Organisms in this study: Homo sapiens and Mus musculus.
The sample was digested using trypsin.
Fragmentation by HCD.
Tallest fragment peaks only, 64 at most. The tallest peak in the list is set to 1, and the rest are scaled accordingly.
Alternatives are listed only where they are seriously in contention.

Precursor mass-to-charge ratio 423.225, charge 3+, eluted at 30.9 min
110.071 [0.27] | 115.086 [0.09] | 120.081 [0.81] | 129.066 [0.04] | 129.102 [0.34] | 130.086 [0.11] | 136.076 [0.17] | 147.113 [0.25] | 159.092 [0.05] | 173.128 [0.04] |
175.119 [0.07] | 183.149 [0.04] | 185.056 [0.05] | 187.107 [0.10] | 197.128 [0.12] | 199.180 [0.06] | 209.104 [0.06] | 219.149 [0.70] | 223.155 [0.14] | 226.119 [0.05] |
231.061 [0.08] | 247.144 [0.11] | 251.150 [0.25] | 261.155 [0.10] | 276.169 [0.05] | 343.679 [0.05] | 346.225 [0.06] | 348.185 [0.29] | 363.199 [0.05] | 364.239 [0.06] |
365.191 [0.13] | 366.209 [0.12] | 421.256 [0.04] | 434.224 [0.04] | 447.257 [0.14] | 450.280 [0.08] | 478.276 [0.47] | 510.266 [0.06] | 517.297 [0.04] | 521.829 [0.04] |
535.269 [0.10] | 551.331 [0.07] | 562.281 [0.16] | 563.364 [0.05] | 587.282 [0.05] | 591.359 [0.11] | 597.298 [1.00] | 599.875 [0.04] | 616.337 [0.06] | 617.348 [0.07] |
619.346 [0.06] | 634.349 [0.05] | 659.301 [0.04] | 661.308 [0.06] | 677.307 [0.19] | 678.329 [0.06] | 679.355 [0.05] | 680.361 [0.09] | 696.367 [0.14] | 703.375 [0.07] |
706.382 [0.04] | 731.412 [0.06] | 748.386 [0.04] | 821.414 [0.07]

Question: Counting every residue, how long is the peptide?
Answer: It contains 12 residues.

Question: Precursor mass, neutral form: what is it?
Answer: M = (m/z − 1.00728) × 3 = 1266.653 Da.

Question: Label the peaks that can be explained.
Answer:
- 147.113: y1+
- 261.155: y2+
- 348.185: y3+
- 447.257: y4+
- 562.281: y5+
- 677.307: y6+
- 251.150: b2+
- 364.239: b3+
- 421.256: b4+
- 478.276: b5+
- 591.359: b6+
- 706.382: b7+
- 821.414: b8+
- 129.102: y1-H2O+
- 130.086: y1-NH3+
- 659.301: y6-H2O+
- 346.225: b3-H2O+
- 223.155: a2+
- 450.280: a5+
- 563.364: a6+
- 110.071: immonium H

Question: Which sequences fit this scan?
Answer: HLIGGLDDVSNK (confidence 99%)

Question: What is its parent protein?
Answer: cGMP-dependent protein kinase 1 (PRKG1, Q13976, Homo sapiens), residues 323 to 334; the same sequence is also encoded elsewhere (other genes: 1).

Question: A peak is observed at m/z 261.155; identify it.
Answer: That's y2+ at m/z 261.155, in other words the last 2 residues (NK), charge 1+.